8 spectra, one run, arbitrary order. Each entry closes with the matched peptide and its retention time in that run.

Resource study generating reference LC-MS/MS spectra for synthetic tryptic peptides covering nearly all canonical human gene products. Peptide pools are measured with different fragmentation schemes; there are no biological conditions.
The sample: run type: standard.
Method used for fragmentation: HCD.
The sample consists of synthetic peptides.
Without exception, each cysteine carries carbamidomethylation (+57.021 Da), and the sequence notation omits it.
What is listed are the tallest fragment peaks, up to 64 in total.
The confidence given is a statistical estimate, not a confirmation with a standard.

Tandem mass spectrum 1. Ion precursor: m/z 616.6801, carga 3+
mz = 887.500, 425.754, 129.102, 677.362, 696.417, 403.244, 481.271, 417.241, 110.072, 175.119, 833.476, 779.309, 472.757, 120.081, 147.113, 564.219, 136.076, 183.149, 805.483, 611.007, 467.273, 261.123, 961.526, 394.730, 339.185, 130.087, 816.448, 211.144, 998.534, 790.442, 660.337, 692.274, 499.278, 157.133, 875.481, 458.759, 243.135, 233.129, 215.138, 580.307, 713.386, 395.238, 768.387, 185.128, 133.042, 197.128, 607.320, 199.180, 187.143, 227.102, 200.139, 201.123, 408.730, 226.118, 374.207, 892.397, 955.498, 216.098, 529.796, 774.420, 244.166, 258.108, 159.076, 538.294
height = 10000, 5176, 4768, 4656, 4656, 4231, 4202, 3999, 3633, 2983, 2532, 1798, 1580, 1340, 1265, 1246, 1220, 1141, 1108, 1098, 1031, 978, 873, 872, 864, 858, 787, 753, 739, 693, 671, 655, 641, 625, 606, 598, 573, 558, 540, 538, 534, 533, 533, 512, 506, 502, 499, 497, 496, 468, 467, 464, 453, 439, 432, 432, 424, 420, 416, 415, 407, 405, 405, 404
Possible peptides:
1. LARALGNHQPLPYIER, 0.99
Ions assigned: 110.072 is imm H | 136.076 is imm Y | 157.133 is a2 | 175.119 is y1 | 183.149 is int PL-CO | 185.128 is b2 | 211.144 is int PL | 215.138 is int IE-CO | 226.118 is int QP | 233.129 is int PY-CO | 243.135 is int IE | 261.123 is int PY | 339.185 is y5^2+ | 374.207 is int LPY | 395.238 is b4-NH3 | 408.730 is b8-NH3^2+ | 417.241 is y3 | 472.757 is b9-NH3^2+ | 481.271 is b9^2+ | 499.278 is y8-H2O^2+ | 529.796 is b10^2+ | 580.307 is y4 | 611.007 is precursor-NH3^3+ | 660.337 is y5-NH3 | 677.362 is y5 | 696.417 is b7 | 713.386 is int PLPYIE | 790.442 is y6 | 805.483 is a8 | 816.448 is b8-NH3 | 833.476 is b8 | 887.500 is y7 | 961.526 is b9 | 998.534 is y8-NH3
Eluted at 30.8 min

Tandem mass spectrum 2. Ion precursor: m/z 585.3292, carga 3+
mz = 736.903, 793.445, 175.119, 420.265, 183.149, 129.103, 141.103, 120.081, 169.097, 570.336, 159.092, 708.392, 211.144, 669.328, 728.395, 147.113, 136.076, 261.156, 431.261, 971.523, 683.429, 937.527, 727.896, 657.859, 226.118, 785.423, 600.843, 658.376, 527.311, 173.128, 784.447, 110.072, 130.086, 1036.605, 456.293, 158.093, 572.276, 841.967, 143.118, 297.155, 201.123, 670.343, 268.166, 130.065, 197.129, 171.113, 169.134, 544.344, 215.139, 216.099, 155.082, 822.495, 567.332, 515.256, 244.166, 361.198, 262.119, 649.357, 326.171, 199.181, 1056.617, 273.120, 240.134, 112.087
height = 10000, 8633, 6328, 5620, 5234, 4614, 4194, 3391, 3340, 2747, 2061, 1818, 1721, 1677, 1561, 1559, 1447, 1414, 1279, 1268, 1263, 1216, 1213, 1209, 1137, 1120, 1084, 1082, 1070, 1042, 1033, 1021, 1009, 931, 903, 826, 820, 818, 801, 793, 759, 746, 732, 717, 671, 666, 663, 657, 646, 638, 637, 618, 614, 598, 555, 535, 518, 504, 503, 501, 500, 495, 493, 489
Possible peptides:
1. APLGTNFVDRLPQAVR, 0.99
Ions assigned: 112.087 is imm R-NH3 | 120.081 is imm F | 141.103 is a2 | 143.118 is int LG-CO | 158.093 is y1-NH3 | 169.097 is b2 | 171.113 is int LG | 175.119 is y1 | 183.149 is int PL-CO | 211.144 is int PL | 216.099 is int TN | 226.118 is int PQ | 262.119 is int NF | 268.166 is int PLG | 273.120 is int GTN | 297.155 is int PQA | 420.265 is y7^2+ | 527.311 is y9^2+ | 570.336 is y5 | 600.843 is y10^2+ | 649.357 is y11-NH3^2+ | 708.392 is y12^2+ | 727.896 is y13-H2O^2+ | 728.395 is y13-NH3^2+ | 736.903 is y13^2+ | 784.447 is y14-H2O^2+ | 793.445 is y14^2+ | 822.495 is y7-NH3 | 841.967 is y15^2+ | 937.527 is y8-NH3
Eluted at 40.5 min

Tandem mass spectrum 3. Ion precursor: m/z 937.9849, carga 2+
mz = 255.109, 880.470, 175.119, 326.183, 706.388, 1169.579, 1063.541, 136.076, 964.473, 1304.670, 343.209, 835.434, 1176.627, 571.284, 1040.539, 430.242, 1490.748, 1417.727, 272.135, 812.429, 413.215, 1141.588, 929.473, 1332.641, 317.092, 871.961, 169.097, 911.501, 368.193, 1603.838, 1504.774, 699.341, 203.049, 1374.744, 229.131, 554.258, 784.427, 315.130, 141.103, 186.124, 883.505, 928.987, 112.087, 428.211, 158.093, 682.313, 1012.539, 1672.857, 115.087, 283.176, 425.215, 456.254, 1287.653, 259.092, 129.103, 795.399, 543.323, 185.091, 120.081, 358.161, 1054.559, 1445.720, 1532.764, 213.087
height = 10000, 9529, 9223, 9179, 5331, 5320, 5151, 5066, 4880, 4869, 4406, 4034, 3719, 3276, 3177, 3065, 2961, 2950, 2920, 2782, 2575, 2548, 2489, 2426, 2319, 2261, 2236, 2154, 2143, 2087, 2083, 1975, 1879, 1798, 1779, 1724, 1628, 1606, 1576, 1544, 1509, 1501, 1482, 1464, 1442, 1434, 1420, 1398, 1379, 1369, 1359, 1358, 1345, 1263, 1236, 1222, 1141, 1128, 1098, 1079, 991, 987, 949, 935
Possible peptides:
1. DRLGEQLVEEYLSPAR, 0.99
Ions assigned: 112.087 is imm R-NH3 | 136.076 is imm Y | 141.103 is int PA-CO | 158.093 is y1-NH3 | 169.097 is int PA | 175.119 is y1 | 185.091 is int SP | 229.131 is y2-NH3 | 255.109 is b2-NH3 | 259.092 is int EE | 272.135 is b2 | 315.130 is int GEQ | 326.183 is y3-NH3 | 343.209 is y3 | 358.161 is int VEE | 368.193 is b3-NH3 | 413.215 is y4-NH3 | 425.215 is b4-NH3 | 428.211 is int LGEQ | 430.242 is y4 | 456.254 is b8^2+ | 543.323 is y5 | 554.258 is b5-NH3 | 571.284 is b5 | 682.313 is b6-NH3 | 699.341 is b6 | 706.388 is y6 | 784.427 is a7 | 795.399 is b7-NH3 | 812.429 is b7 | 835.434 is y7 | 871.961 is y15-NH3^2+ | 880.470 is y15^2+ | 883.505 is a8 | 911.501 is b8 | 928.987 is precursor-H2O^2+ | 929.473 is precursor-NH3^2+ | 964.473 is y8 | 1012.539 is a9 | 1040.539 is b9 | 1063.541 is y9 | 1141.588 is a10 | 1169.579 is b10 | 1176.627 is y10 | 1287.653 is y11-NH3 | 1332.641 is b11 | 1417.727 is a12 | 1445.720 is b12 | 1490.748 is y13 | 1504.774 is a13 | 1532.764 is b13 | 1603.838 is y14
Eluted at 46.1 min

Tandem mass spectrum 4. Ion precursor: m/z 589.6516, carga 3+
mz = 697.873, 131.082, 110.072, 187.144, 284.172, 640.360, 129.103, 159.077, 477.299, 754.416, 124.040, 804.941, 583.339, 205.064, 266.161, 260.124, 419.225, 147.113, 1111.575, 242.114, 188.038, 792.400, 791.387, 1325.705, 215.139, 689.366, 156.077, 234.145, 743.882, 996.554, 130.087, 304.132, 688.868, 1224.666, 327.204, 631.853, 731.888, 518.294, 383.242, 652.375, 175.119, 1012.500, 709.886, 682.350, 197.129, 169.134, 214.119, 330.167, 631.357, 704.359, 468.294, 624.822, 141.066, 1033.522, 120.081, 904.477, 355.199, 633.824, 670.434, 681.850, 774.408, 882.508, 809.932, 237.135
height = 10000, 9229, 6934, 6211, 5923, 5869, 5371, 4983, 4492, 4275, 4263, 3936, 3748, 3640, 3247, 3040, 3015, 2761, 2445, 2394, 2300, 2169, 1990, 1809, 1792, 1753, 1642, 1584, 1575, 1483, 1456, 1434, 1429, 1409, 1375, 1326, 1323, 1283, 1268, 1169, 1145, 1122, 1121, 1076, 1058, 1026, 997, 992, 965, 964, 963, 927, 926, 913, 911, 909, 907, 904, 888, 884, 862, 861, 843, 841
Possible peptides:
1. SATLDNPDSRTLLVHK, 0.99
Ions assigned: 110.072 is imm H | 129.103 is y1-H2O | 130.087 is y1-NH3 | 131.082 is a2 | 141.066 is b2-H2O | 147.113 is y1 | 159.077 is b2 | 187.144 is int TL-CO | 197.129 is int TL-H2O | 215.139 is int TL | 237.135 is int VH | 242.114 is b3-H2O | 260.124 is b3 | 266.161 is y2-H2O | 284.172 is y2 | 330.167 is int TLD | 355.199 is b4-H2O | 383.242 is y3 | 468.294 is y8-H2O^2+ | 477.299 is y8^2+ | 583.339 is y10^2+ | 631.357 is y11-H2O^2+ | 631.853 is y11-NH3^2+ | 640.360 is y11^2+ | 688.868 is y12-H2O^2+ | 689.366 is y12-NH3^2+ | 697.873 is y12^2+ | 754.416 is y13^2+ | 804.941 is y14^2+
Eluted at 26.9 min

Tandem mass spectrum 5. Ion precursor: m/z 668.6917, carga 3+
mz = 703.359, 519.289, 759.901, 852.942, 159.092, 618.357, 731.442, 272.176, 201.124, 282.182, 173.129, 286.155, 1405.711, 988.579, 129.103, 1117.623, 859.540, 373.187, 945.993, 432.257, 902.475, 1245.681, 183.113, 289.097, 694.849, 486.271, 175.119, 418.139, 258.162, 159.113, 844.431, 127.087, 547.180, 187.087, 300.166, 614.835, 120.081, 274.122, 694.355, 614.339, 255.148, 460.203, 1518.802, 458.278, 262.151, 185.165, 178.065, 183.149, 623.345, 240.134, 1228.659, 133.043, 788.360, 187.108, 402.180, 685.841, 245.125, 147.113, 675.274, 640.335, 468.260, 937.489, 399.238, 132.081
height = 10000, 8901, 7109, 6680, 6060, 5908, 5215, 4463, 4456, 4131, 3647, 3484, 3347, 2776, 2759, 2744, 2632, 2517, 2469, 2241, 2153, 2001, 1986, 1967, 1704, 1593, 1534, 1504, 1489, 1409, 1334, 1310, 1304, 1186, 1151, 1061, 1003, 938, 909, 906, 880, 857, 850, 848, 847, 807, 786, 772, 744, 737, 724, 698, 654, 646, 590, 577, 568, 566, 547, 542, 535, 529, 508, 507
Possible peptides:
1. ISVWICQEEKLVSGLSR, 0.99
Ions assigned: 133.043 is imm C(cam) | 159.092 is imm W | 159.113 is int SV-CO | 173.129 is a2 | 175.119 is y1 | 183.113 is b2-H2O | 187.108 is int SV | 201.124 is b2 | 245.125 is y2-NH3 | 258.162 is int VW-CO | 262.151 is y2 | 274.122 is int IC | 282.182 is b3-H2O | 286.155 is int VW | 289.097 is int CQ | 373.187 is int SVW | 399.238 is int VWI | 402.180 is int ICQ | 418.139 is int CQE | 432.257 is y4 | 458.278 is a4 | 460.203 is int WIC | 468.260 is b4-H2O | 486.271 is b4 | 519.289 is y5 | 547.180 is int CQEE | 614.339 is y11-H2O^2+ | 614.835 is y11-NH3^2+ | 618.357 is y6 | 623.345 is y11^2+ | 694.355 is y12-H2O^2+ | 694.849 is y12-NH3^2+ | 703.359 is y12^2+ | 731.442 is y7 | 759.901 is y13^2+ | 844.431 is y14-NH3^2+ | 852.942 is y14^2+ | 859.540 is y8 | 902.475 is y15^2+ | 945.993 is y16^2+ | 988.579 is y9 | 1117.623 is y10 | 1228.659 is y11-NH3 | 1245.681 is y11 | 1405.711 is y12 | 1518.802 is y13
Eluted at 47.9 min

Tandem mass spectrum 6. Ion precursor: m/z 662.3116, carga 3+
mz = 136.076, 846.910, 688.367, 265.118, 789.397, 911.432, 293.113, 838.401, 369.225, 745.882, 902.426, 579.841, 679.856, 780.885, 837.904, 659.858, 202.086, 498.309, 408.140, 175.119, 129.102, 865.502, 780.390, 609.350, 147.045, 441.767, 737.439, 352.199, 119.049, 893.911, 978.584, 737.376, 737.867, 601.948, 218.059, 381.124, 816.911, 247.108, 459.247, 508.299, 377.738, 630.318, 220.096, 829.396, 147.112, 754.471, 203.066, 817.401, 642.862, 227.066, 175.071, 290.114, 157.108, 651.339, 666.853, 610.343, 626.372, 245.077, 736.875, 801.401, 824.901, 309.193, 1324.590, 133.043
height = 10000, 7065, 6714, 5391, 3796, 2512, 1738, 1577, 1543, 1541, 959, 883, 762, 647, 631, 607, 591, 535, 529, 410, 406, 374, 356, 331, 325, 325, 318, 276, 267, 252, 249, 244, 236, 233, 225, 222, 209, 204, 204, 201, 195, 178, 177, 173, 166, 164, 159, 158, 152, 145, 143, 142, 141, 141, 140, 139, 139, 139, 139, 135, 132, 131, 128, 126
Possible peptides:
1. YEDSDGCYLQKTRPPR, 0.99
Ions assigned: 133.043 is imm C(cam) | 136.076 is imm Y | 157.108 is y1-H2O | 175.071 is int DS-CO | 175.119 is y1 | 203.066 is int DS | 218.059 is int GC | 227.066 is int ED-H2O | 245.077 is int ED | 265.118 is a2 | 293.113 is b2 | 352.199 is y3-NH3 | 369.225 is y3 | 377.738 is y6^2+ | 381.124 is int GCY | 408.140 is b3 | 441.767 is y7^2+ | 498.309 is y8^2+ | 508.299 is y4-NH3 | 579.841 is y9^2+ | 609.350 is y5-NH3 | 626.372 is y5 | 651.339 is y10-NH3^2+ | 659.858 is y10^2+ | 679.856 is y11-NH3^2+ | 688.367 is y11^2+ | 736.875 is y12-H2O^2+ | 737.376 is y12-H2O^2+ 13C | 737.439 is y6-NH3 | 745.882 is y12^2+ | 754.471 is y6 | 780.390 is y13-H2O^2+ | 780.885 is y13-NH3^2+ | 789.397 is y13^2+ | 837.904 is y14-H2O^2+ | 838.401 is y14-NH3^2+ | 846.910 is y14^2+ | 865.502 is y7-NH3 | 902.426 is y15-H2O^2+ | 911.432 is y15^2+ | 978.584 is y8-NH3
Eluted at 21.5 min

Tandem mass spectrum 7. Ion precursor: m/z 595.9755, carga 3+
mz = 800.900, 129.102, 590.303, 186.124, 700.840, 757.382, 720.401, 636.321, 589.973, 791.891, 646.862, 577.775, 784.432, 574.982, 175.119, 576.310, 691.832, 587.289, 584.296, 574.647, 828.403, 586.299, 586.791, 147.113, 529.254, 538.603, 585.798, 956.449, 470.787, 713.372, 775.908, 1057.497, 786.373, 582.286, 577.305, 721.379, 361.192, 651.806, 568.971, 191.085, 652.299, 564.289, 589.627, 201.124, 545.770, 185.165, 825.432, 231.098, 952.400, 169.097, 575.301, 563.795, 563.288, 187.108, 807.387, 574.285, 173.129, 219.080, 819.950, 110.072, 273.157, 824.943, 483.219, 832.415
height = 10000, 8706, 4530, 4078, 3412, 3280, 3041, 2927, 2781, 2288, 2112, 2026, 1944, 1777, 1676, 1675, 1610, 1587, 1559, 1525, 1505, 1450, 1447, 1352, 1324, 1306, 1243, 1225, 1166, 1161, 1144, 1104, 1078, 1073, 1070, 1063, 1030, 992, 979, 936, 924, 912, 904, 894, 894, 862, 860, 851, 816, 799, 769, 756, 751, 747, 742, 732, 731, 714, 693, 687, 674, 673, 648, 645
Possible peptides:
1. GKSLETLTQDHSNTVR, 0.99
Ions assigned: 110.072 is imm H | 169.097 is b2-NH3 | 173.129 is int SL-CO | 175.119 is y1 | 186.124 is b2 | 201.124 is int SL | 231.098 is int ET | 273.157 is b3 | 529.254 is y9^2+ | 576.310 is y5 | 585.798 is y10^2+ | 586.299 is y10^2+ 13C | 589.973 is precursor-H2O^3+ | 590.303 is precursor-NH3^3+ | 636.321 is y11^2+ | 691.832 is y12-H2O^2+ | 700.840 is y12^2+ | 713.372 is y6 | 757.382 is y13^2+ | 791.891 is y14-H2O^2+ | 800.900 is y14^2+ | 828.403 is y7 | 956.449 is y8 | 1057.497 is y9
Eluted at 21.7 min

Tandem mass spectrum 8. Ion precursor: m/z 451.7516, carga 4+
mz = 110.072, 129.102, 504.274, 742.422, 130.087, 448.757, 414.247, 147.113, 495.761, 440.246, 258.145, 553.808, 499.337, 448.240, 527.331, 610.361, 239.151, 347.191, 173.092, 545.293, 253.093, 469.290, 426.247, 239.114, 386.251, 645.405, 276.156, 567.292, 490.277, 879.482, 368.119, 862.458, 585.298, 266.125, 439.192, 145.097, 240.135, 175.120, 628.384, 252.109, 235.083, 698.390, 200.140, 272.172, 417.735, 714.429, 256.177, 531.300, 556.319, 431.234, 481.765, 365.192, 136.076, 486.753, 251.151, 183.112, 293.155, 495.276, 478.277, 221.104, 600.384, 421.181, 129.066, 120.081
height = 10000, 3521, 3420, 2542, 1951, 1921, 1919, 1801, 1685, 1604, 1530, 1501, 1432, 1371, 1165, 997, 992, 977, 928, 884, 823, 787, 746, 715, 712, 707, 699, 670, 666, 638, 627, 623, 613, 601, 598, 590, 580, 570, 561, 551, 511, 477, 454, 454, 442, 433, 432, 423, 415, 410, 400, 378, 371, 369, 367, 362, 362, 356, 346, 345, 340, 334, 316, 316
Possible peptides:
1. VRASLTNHQVIHTAEK, 0.99
Ions assigned: 110.072 is imm H | 120.081 is b2-NH3^2+ | 129.102 is y1-H2O | 130.087 is y1-NH3 | 145.097 is int TA-CO | 147.113 is y1 | 173.092 is int TA | 221.104 is int HT-H2O | 239.114 is int HT | 239.151 is b2-NH3 | 251.151 is int IH | 252.109 is int NH | 256.177 is b2 | 258.145 is y2-H2O | 266.125 is int HQ | 276.156 is y2 | 293.155 is y5^2+ | 347.191 is y3 | 365.192 is int HQV | 386.251 is a4 | 414.247 is b4 | 431.234 is b8-H2O^2+ | 439.192 is int HTAE | 440.246 is b8^2+ | 448.240 is y4 | 478.277 is int HQVI | 495.761 is b9-NH3^2+ | 499.337 is a5 | 504.274 is b9^2+ | 527.331 is b5 | 545.293 is b10-NH3^2+ | 553.808 is b10^2+ | 567.292 is y5-H2O | 585.298 is y5 | 600.384 is a6 | 628.384 is b6 | 698.390 is y6 | 714.429 is a7 | 742.422 is b7 | 862.458 is b8-NH3 | 879.482 is b8
Eluted at 17.6 min